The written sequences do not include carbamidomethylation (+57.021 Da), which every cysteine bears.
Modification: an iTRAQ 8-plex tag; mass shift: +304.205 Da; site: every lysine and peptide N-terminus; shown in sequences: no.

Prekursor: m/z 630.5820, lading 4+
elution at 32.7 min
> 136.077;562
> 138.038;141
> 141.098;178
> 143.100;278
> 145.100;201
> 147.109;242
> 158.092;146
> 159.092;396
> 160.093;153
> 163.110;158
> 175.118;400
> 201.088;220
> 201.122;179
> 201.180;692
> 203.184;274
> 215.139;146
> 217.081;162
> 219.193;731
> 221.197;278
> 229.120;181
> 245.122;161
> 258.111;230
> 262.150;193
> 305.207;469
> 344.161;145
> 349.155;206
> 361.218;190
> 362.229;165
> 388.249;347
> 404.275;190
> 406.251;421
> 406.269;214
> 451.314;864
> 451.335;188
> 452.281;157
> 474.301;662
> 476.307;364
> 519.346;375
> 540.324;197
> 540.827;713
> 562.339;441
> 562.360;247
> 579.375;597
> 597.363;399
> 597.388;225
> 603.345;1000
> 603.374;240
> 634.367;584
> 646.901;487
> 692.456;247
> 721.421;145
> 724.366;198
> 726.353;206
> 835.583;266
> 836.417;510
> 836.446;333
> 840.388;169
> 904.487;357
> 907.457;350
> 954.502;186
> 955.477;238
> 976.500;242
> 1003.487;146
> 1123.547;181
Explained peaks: 136.077 = immonium Y | 406.251 = b(1) | 451.314 = y(1) | 519.346 = b(2) | 562.360 = y(2)-17 | 579.375 = y(2) | 634.367 = b(3) | 692.456 = y(3) | 836.417 = b(5) | 907.457 = b(6) | 976.500 = b(7)-18 | 1123.547 = b(8)
Match: TIDSN[Deamidated]ASEAEGVYNALQK, probability 90%
Mods: deamidation on N5; Chemical formula: C94[13C]14H175N27[15N]2O39; Error: -0.9 ppm; Intensity explained: 26%; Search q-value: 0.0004; Organism: Arachis hypogaea; Neutral mass: 2518.299 Da; Order not fixed by the main ion series: S4-N5, S7-E8, A9-A15

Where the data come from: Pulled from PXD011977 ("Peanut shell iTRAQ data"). Sample organism: Arachis hypogaea. Conditions of this sample: run type: fraction series; material: shell; extract: high-pH reversed-phase peptide fraction; itraq channels: mixed treatment conditions. Enzymatic digestion was performed using trypsin. Data were collected on TripleTOF 5600.